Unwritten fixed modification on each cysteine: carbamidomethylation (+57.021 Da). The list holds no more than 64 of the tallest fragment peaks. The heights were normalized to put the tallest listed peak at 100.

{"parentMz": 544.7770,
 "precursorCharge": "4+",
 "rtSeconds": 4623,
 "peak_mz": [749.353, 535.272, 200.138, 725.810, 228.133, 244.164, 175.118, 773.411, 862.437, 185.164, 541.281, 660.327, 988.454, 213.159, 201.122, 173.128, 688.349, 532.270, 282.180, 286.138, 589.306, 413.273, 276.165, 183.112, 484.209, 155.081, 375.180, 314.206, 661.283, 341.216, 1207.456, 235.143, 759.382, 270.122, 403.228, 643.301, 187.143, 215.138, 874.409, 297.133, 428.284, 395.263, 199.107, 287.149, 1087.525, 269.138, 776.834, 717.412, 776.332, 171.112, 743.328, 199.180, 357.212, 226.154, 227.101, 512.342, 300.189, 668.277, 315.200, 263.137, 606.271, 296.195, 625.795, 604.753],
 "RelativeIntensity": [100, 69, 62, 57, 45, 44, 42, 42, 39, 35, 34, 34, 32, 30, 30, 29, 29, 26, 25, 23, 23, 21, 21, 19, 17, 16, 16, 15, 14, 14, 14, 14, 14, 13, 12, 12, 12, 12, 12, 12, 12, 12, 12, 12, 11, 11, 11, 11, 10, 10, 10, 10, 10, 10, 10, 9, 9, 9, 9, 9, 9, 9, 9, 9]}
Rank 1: VTVLVLTPEQSEHHCMAPK
Match confidence: 99%
Alternative assignments: -
Modifications: only the fixed ones | Theoretical neutral mass: 2175.0816 Da | Precursor error: -1.3 ppm | Share of listed intensity explained: 26% | Cleavages seen: 10 of 18 | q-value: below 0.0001 | Source protein: Serine peptidase inhibitor, Kunitz type 1 a (spint1a, A0A671XD07) | Position in protein: 226-244 | Observed mass: 2175.079 Da | Order taken from the database: V1-T2, P8-H13, C15-M16, P18-K19
Assigned peaks: y2 244.16, y3 315.20, y5 606.27, y6 743.33, y12++ 725.81, y12+++ 484.21, y13++ 776.33, b2 201.12, b3 300.19, b4 413.27, b5 512.34, y2-H2O 226.15, y11-H2O++ 668.28, b2-H2O 183.11, b3-H2O 282.18, b4-H2O 395.26, a2 173.13, int(TVL-H2O) 296.20, int(TVL) 314.21, y13++ isotope 776.83
Probably co-isolated: LGDVYVNDAFGTAHR (3+), giving b2 171.11, y1 175.12, b3 286.14, y5 541.28, y6 688.35, y7 759.38, y8 874.41, y9 988.45, y10 1087.53

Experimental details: The sample material stems from Sparus aurata. Recorded for this sample: material: skin mucus; treatment: hypoxia. The peptides come from proteins digested with trypsin. The instrument was Q Exactive.